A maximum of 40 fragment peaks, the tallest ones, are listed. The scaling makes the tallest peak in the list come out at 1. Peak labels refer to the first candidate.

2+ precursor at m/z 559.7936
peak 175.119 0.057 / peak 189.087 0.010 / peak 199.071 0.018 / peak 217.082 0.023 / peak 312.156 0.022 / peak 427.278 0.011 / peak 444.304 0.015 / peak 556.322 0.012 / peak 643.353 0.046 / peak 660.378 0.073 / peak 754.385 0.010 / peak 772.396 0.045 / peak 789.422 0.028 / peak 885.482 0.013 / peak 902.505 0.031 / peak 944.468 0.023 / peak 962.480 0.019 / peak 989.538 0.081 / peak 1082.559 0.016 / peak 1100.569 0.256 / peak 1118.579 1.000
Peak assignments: 175.119 = y1 +R; 444.304 = y3 +IR; 660.378 = y5 +SE; 789.422 = y6 +E; 902.505 = y7 +I; 989.538 = y8 +S; 217.082 = b2 +ES; 944.468 = b8; 427.278 = y3-NH3; 556.322 = y4-NH3; 643.353 = y5-NH3; 772.396 = y6-NH3; 885.482 = y7-NH3; 199.071 = b2-H2O; 312.156 = b3-H2O; 189.087 = a2; 1118.579 = parent
Candidate: ESIESEIRR
Confidence: 99%
Modifications: none | Molecular formula: C45H79N15O18 | Backbone bonds with an ion: 6 of 8 | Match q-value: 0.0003 | Precursor neutral mass: 1117.573 Da

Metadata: The sample: material: cells. enzyme=trypsin. Instrument | Orbitrap Fusion Lumos.